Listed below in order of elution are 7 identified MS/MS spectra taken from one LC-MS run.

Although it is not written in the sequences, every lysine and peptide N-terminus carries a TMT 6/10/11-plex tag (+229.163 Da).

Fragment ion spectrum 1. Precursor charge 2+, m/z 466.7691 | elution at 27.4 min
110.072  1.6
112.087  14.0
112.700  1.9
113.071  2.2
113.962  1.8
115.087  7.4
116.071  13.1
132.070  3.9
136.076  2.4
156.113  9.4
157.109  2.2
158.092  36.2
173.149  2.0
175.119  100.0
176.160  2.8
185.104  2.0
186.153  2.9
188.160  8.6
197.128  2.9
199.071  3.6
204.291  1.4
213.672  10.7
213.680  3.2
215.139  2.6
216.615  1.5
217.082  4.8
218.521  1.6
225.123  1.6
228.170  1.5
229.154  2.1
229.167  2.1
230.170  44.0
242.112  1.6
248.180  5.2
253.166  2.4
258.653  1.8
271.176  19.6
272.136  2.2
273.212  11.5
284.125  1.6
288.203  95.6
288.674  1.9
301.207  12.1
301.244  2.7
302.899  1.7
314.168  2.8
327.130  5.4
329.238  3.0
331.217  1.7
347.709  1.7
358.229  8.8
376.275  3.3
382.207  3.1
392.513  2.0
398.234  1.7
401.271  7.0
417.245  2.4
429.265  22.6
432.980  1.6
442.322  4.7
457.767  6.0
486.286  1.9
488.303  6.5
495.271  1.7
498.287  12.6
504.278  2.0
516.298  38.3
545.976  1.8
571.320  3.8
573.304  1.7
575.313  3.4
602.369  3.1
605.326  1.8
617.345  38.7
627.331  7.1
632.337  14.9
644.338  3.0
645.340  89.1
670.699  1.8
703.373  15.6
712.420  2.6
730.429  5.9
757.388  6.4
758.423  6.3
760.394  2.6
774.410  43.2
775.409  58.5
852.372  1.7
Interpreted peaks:
  175.119 y(1) +R
  288.203 y(2) +L
  417.245 y(3) +E
  504.278 y(4) +S
  575.313 y(5) +A
  632.337 y(6) +G
  301.207 b(1) +A
  358.229 b(2) +G
  429.265 b(3) +A
  516.298 b(4) +S
  645.340 b(5) +E
  758.423 b(6) +L
  157.109 y(1)-H2O
  158.092 y(1)-NH3
  271.176 y(2)-NH3
  498.287 b(4)-H2O
  627.331 b(5)-H2O
  273.212 a(1)
  401.271 a(3)
  488.303 a(4)
  617.345 a(5)
  730.429 a(6)
  457.767 precursor-H2O++
  199.071 SE-H2O internal
  217.082 SE internal
  112.087 R-NH3 immonium
  230.170 intact tag
Peptide candidates:
1) AGASELR (confidence 99%)
Explained intensity: 67%
Bond coverage: 6 of 6

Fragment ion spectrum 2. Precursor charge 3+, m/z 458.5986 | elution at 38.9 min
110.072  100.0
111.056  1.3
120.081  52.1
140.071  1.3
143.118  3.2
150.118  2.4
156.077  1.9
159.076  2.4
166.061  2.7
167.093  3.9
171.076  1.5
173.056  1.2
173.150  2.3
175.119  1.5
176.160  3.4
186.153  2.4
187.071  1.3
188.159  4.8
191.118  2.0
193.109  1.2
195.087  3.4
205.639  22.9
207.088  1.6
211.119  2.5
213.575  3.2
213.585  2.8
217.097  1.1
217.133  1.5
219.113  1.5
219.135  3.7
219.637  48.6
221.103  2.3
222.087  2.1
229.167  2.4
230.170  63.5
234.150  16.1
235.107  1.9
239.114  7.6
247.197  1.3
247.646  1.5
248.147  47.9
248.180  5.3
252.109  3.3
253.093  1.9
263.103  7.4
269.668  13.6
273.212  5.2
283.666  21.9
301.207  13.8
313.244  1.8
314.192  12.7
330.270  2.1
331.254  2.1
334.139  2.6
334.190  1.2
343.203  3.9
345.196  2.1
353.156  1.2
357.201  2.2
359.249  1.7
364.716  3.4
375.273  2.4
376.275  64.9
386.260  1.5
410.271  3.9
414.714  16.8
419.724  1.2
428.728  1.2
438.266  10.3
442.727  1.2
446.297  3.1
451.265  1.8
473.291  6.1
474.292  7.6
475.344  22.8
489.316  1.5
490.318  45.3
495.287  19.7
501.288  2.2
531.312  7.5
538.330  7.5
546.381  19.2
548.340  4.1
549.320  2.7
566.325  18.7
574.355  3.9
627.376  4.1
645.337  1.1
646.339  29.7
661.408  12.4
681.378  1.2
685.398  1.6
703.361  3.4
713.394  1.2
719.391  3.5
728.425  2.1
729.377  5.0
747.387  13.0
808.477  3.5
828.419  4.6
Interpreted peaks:
  376.275 y(1) +K
  475.344 y(2) +V
  546.381 y(3) +A
  661.408 y(4) +D
  808.477 y(5) +F
  301.207 b(1) +A
  438.266 b(2) +H
  219.637 b(2)++
  495.287 b(3) +G
  248.147 b(3)++
  566.325 b(4) +A
  283.666 b(4)++
  713.394 b(5) +F
  357.201 b(5)++
  828.419 b(6) +D
  414.714 b(6)++
  359.249 y(1)-NH3
  273.212 a(1)
  410.271 a(2)
  538.330 a(4)
  685.398 a(5)
  159.076 DA-CO internal
  167.093 HG-CO internal
  187.071 DA internal
  191.118 AF-CO internal
  195.087 HG internal
  219.113 AF internal
  235.107 FD-CO internal
  263.103 FD internal
  334.139 AFD internal
  110.072 H immonium
  120.081 F immonium
  230.170 intact tag
Peptide candidates:
1) AHGAFDAVK (confidence 99%)
Explained intensity: 65%
Bond coverage: 8 of 8

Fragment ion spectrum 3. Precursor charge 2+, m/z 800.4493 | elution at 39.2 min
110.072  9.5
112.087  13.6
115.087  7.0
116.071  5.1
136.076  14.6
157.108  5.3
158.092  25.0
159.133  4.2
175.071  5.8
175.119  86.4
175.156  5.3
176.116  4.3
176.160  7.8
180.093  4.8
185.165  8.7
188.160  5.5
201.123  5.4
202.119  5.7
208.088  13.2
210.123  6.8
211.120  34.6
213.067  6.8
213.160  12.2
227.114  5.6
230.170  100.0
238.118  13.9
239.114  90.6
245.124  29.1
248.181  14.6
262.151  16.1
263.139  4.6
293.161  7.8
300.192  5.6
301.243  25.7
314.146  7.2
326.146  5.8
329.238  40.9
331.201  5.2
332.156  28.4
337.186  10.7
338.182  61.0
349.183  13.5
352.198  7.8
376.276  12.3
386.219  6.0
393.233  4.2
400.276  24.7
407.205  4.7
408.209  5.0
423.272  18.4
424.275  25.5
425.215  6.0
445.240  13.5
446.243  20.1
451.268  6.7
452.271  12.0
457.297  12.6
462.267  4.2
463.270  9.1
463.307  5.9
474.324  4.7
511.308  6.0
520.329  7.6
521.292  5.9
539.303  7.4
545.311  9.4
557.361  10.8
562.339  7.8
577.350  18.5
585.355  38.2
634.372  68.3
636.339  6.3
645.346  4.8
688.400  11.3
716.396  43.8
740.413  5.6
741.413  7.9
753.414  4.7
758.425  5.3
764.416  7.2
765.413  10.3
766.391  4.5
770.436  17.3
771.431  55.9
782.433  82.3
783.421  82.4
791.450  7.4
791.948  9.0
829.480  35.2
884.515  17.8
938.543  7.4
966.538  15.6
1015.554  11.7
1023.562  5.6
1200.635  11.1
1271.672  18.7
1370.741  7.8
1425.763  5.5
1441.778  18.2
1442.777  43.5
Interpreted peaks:
  376.276 y(1) +K
  463.307 y(2) +S
  520.329 y(3) +G
  577.350 y(4) +G
  634.372 y(5) +G
  771.431 y(6) +H
  386.219 y(6)++
  884.515 y(7) +L
  1015.554 y(8) +M
  1200.635 y(10) +GQ
  1271.672 y(11) +A
  636.339 y(11)++
  329.238 b(1) +V
  400.276 b(2) +A
  457.297 b(3) +G
  585.355 b(4) +Q
  716.396 b(5) +M
  829.480 b(6) +L
  966.538 b(7) +H
  1023.562 b(8) +G
  753.414 y(6)-H2O
  301.243 a(1)
  557.361 a(4)
  688.400 a(5)
  938.543 a(7)
  791.450 precursor-H2O++
  791.948 precursor-NH3++
  110.072 H immonium
  230.170 intact tag
Peptide candidates:
1) VAGQMLHGGGSK (confidence 99%)
Explained intensity: 37%
Bond coverage: 11 of 11

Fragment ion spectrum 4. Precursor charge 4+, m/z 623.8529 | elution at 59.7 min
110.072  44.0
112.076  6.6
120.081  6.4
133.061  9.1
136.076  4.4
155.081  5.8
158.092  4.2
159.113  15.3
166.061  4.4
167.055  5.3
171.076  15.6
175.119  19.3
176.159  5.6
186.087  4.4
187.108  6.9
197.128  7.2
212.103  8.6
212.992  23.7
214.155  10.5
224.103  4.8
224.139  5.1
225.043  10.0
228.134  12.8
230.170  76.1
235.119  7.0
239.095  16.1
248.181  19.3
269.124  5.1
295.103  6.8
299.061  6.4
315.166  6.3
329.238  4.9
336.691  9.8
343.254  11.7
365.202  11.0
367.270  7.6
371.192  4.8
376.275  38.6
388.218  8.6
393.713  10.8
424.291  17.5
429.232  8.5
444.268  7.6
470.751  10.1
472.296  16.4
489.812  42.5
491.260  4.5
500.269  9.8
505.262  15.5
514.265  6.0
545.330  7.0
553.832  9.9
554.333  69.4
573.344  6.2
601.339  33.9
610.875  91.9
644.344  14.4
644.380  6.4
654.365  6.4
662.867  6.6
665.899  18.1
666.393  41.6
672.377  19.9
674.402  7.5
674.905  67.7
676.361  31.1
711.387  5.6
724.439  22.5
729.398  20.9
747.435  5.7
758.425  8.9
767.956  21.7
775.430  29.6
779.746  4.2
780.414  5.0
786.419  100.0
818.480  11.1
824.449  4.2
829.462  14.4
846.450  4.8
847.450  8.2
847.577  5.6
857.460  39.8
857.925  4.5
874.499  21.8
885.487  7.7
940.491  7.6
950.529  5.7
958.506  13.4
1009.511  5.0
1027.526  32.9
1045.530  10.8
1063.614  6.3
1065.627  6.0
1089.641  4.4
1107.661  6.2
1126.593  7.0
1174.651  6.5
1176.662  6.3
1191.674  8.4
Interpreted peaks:
  376.275 y(1) +K
  367.270 y(2)++ +K
  847.577 y(3) +N
  424.291 y(3)++
  489.812 y(4)++ +M
  1107.661 y(5) +E
  554.333 y(5)++
  610.875 y(6)++ +I
  674.905 y(7)++ +Q
  724.439 y(8)++ +V
  767.956 y(9)++ +S
  818.480 y(10)++ +T
  343.254 b(1) +L
  472.296 b(2) +E
  601.339 b(3) +E
  672.377 b(4) +A
  729.398 b(5) +G
  786.419 b(6) +G
  857.460 b(7) +A
  958.506 b(8) +T
  1045.530 b(9) +S
  1089.641 y(5)-H2O
  545.330 y(5)-H2O++
  665.899 y(7)-H2O++
  666.393 y(7)-NH3++
  654.365 b(4)-H2O
  711.387 b(5)-H2O
  940.491 b(8)-H2O
  1027.526 b(9)-H2O
  1126.593 b(10)-H2O
  573.344 a(3)
  644.380 a(4)
  758.425 a(6)
  829.462 a(7)
  159.113 SV-CO internal
  186.087 AGG internal
  187.108 SV internal
  228.134 VQ internal
  315.166 SVQ internal
  371.192 QIE internal
  230.170 intact tag
Peptide candidates:
1) LEEAGGATSVQIEMNKK (confidence 99%)
Explained intensity: 62%
Bond coverage: 16 of 16

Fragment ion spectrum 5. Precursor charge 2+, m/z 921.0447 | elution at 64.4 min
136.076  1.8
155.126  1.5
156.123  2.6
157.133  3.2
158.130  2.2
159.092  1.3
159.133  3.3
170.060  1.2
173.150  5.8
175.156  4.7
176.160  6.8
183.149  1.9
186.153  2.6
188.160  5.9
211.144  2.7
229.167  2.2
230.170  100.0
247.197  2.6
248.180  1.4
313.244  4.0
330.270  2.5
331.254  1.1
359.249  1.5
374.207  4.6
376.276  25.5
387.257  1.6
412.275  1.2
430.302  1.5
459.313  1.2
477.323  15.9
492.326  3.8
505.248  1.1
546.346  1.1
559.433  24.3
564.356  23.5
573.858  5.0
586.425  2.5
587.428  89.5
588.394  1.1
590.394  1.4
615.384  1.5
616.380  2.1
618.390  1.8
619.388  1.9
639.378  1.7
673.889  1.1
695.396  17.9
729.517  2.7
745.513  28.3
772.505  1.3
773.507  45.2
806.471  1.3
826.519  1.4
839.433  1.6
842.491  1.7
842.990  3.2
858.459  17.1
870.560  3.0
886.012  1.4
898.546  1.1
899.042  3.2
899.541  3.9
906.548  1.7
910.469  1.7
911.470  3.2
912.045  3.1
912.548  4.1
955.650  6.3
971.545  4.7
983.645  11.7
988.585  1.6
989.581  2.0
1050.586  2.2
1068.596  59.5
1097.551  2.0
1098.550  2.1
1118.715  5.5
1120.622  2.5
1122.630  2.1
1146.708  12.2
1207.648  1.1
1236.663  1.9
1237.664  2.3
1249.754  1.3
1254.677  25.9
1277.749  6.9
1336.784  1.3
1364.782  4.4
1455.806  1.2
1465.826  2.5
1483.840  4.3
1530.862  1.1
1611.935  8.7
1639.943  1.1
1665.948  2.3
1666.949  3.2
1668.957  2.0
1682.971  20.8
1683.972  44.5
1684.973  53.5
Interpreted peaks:
  376.276 y(1) +K
  477.323 y(2) +T
  564.356 y(3) +S
  695.396 y(4) +M
  858.459 y(5) +Y
  971.545 y(6) +L
  1068.596 y(7) +P
  1254.677 y(8) +W
  587.428 b(1) +K
  773.507 b(2) +W
  870.560 b(3) +P
  983.645 b(4) +L
  492.326 b(4)++
  1146.708 b(5) +Y
  573.858 b(5)++
  1277.749 b(6) +M
  639.378 b(6)++
  1364.782 b(7) +S
  1465.826 b(8) +T
  359.249 y(1)-NH3
  459.313 y(2)-H2O
  546.346 y(3)-H2O
  1050.586 y(7)-H2O
  1236.663 y(8)-H2O
  673.889 b(7)-H2O++
  559.433 a(1)
  745.513 a(2)
  955.650 a(4)
  1118.715 a(5)
  1249.754 a(6)
  1336.784 a(7)
  912.045 precursor-H2O++
  183.149 PL-CO internal
  211.144 PL internal
  374.207 PLY internal
  505.248 PLYM internal
  136.076 Y immonium
  159.092 W immonium
  230.170 intact tag
  912.548 precursor-H2O++ iso1
  1237.664 y(8)-H2O iso1
Peptide candidates:
1) KWPLYMSTK (confidence 99%)
Explained intensity: 69%
Bond coverage: 8 of 8

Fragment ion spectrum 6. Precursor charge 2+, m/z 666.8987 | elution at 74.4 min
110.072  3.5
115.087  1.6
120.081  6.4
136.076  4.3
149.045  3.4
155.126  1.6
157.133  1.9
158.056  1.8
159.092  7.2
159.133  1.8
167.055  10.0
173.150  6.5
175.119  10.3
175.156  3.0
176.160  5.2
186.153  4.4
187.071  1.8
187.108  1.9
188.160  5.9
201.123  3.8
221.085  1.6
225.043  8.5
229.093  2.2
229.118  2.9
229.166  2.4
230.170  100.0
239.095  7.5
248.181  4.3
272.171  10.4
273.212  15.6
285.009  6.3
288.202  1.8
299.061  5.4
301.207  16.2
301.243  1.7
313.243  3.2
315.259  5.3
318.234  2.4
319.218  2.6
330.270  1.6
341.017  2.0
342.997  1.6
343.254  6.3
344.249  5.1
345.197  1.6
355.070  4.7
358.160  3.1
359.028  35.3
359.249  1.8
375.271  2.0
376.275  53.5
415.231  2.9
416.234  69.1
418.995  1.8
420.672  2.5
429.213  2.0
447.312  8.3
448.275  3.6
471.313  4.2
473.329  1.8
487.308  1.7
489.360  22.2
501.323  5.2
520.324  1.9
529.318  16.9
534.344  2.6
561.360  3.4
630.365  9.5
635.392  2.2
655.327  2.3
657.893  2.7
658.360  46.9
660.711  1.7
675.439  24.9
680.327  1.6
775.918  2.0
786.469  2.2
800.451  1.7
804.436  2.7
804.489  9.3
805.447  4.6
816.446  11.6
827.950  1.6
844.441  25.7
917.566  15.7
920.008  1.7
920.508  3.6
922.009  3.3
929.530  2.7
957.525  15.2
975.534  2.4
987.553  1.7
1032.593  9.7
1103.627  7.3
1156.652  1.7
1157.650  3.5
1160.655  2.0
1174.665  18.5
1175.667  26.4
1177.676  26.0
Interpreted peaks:
  376.275 y(1) +K
  489.360 y(2) +L
  675.439 y(3) +W
  804.489 y(4) +E
  917.566 y(5) +L
  1032.593 y(6) +D
  301.207 b(1) +A
  416.234 b(2) +D
  529.318 b(3) +L
  658.360 b(4) +E
  844.441 b(5) +W
  957.525 b(6) +L
  359.249 y(1)-NH3
  786.469 y(4)-H2O
  273.212 a(1)
  501.323 a(3)
  630.365 a(4)
  816.446 a(5)
  929.530 a(6)
  657.893 precursor-H2O++
  201.123 DL-CO internal
  229.118 DL internal
  358.160 DLE internal
  429.213 LEW internal
  159.092 W immonium
  230.170 intact tag
Peptide candidates:
1) ADLEWLK (confidence 99%)
Explained intensity: 58%
Bond coverage: 6 of 6

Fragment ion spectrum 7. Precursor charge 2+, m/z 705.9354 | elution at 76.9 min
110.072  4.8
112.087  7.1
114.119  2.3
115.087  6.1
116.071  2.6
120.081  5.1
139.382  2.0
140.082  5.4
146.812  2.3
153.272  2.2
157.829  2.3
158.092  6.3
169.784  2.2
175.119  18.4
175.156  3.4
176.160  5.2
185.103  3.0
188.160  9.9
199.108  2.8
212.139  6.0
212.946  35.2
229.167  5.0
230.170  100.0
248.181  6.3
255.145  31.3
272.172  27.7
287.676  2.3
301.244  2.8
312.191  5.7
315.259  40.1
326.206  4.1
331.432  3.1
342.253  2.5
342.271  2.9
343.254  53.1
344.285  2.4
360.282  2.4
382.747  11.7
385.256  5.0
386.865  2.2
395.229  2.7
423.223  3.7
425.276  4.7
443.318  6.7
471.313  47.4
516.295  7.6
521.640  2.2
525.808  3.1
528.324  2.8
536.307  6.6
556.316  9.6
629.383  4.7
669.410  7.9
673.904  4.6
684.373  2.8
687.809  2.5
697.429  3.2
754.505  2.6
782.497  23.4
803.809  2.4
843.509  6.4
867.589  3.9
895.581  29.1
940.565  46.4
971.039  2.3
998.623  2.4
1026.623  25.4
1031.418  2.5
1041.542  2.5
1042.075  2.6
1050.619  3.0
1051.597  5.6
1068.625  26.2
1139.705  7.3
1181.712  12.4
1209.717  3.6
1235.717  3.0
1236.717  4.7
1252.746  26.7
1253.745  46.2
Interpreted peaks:
  175.119 y(1) +R
  272.172 y(2) +P
  385.256 y(3) +I
  516.295 y(4) +M
  629.383 y(5) +L
  843.509 y(7) +TL
  940.565 y(8) +P
  1068.625 y(9) +Q
  343.254 b(1) +I
  471.313 b(2) +Q
  669.410 b(4) +PT
  782.497 b(5) +L
  895.581 b(6) +L
  1026.623 b(7) +M
  1139.705 b(8) +I
  158.092 y(1)-NH3
  255.145 y(2)-NH3
  1050.619 y(9)-H2O
  1051.597 y(9)-NH3
  525.808 y(9)-H2O++
  315.259 a(1)
  443.318 a(2)
  754.505 a(5)
  867.589 a(6)
  998.623 a(7)
  697.429 precursor-NH3++
  199.108 PT internal
  312.191 PTL internal
  425.276 PTLL internal
  556.316 PTLLM internal
  112.087 R-NH3 immonium
  230.170 intact tag
Peptide candidates:
1) IQPTLLMIPR (confidence 99%)
Explained intensity: 67%
Bond coverage: 9 of 9

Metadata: Organism(s): Equus caballus. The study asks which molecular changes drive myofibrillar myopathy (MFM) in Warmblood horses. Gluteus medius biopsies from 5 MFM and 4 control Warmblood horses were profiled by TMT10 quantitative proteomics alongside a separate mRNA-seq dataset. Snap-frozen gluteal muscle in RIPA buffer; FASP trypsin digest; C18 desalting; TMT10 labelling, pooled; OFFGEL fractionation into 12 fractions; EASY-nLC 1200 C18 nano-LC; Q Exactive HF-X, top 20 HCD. Peptides were produced with trypsin as the protease.